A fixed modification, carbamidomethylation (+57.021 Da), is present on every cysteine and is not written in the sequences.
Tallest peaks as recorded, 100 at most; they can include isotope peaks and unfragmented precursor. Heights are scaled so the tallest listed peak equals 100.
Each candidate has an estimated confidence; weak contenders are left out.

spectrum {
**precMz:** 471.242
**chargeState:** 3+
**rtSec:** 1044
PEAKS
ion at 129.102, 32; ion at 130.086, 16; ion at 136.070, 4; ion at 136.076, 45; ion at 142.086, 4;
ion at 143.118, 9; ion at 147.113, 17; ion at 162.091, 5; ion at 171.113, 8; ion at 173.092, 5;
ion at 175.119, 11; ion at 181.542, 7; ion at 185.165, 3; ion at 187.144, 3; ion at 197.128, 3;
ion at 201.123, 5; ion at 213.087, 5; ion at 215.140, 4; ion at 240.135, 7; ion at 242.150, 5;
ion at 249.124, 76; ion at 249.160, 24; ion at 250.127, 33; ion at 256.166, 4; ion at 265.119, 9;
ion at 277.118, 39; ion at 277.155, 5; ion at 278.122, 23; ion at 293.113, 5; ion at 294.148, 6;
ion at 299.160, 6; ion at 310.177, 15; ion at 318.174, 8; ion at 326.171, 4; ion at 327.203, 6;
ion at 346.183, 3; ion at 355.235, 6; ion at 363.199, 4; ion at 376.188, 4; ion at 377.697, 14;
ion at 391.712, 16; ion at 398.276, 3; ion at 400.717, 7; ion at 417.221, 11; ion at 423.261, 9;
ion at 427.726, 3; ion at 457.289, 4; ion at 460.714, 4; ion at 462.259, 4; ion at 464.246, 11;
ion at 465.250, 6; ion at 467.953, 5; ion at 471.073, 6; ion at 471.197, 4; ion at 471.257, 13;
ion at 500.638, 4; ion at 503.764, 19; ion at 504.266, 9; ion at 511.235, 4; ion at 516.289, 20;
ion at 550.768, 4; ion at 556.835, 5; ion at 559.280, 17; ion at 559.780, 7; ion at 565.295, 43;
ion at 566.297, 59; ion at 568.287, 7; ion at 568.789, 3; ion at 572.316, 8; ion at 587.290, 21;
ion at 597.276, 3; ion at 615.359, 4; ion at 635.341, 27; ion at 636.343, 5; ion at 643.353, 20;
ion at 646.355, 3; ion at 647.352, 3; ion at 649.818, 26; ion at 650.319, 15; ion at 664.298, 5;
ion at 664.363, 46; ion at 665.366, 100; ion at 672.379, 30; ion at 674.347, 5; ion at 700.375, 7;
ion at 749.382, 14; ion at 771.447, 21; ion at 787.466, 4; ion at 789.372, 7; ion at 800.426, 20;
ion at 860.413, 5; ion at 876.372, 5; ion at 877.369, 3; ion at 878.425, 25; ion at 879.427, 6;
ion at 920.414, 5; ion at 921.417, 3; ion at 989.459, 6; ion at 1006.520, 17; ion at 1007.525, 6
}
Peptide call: LYEKENPDIYK
Match probability: 99%
Modified residues: none
Chemical formula: C65H98N14O21
Calculated monoisotopic mass: 1410.7031 Da
Matched intensity: 30%
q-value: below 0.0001
From protein: WW domain-binding protein 11 (WBP11, Q9Y2W2)
Observed mass: 1410.704 Da
Peak identities: 129.102 is y1-H2O, 130.086 is y1-NH3, 136.076 is imm Y, 147.113 is y1, 249.160 is a2, 277.155 is b2, 310.177 is y2, 318.174 is y5^2, 326.171 is internal-PDI, 423.261 is y3, 503.764 is y8^2, 504.266 is y8^2 iso1, 559.280 is y9-H2O^2, 559.780 is y9-H2O^2 iso1, 568.287 is y9^2, 568.789 is y9^2 iso1, 635.341 is y5, 636.343 is y5 iso1, 649.818 is y10^2, 650.319 is y10^2 iso1, 749.382 is y6, 860.413 is y7-H2O, 878.425 is y7, 879.427 is y7 iso1, 989.459 is b8, 1006.520 is y8, 1007.525 is y8 iso1

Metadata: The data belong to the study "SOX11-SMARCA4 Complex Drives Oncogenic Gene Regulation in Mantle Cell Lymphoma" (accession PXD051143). Sample origin: Homo sapiens. The sample: strain: JVM2; material: nuclear protein extract; genotype: BioID2 only (control); treatment: doxycycline 0.1 ug/mL and biotin 50 uM; time: 24 h; extract: streptavidin pull-down of biotinylated proteins. Digestion protease: trypsin. Tandem mass spectra were obtained on Orbitrap Fusion Lumos by means of HCD fragmentation.